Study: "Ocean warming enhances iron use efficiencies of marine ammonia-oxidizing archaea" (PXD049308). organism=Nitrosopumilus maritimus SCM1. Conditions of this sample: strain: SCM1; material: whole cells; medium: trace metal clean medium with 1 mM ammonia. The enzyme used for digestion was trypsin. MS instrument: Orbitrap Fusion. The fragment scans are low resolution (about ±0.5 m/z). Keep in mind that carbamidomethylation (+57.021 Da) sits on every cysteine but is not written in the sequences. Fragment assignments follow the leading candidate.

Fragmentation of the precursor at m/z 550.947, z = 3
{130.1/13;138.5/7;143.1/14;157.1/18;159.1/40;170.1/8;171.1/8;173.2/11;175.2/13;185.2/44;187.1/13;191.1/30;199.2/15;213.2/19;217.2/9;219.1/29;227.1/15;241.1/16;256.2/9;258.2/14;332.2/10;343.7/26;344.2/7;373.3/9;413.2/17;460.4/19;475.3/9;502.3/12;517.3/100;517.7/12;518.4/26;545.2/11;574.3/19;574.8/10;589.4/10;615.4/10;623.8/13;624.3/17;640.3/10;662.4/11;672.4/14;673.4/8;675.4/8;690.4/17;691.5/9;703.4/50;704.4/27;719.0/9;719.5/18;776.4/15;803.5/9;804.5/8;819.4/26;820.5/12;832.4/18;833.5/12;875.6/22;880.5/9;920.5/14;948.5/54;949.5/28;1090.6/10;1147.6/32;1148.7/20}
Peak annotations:
* 175.2 = y1
* 373.3 = y3
* 460.4 = y4
* 517.3 = y5
* 703.4 = y6
* 832.4 = y7
* 258.2 = b2
* 502.3 = b4
* 589.4 = b5
* 690.4 = b6
* 819.4 = b7
* 948.5 = b8
* 256.2 = y2-H2O
* 241.1 = b2-NH3
* 672.4 = b6-H2O
* 662.4 = a6
* 545.2 = p-H2O³⁺
* 159.1 = immonium W
* 691.5 = b6 isotope
* 704.4 = y6 isotope
* 820.5 = b7 isotope
* 833.5 = y7 isotope
* 949.5 = b8 isotope
Top hit: TRPFSTEEWGSVVR (almost certain, 99%)
PTMs: none
Molecular formula: C73H111N21O23
Monoisotopic mass: 1649.8162 Da
Explained intensity: 46%
Cleavages seen: 10 of 13
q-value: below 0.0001
Protein match: Radical SAM domain protein (Nmar_0336, A9A448)
Residues whose order the peaks leave open: T1-R2, P3-F4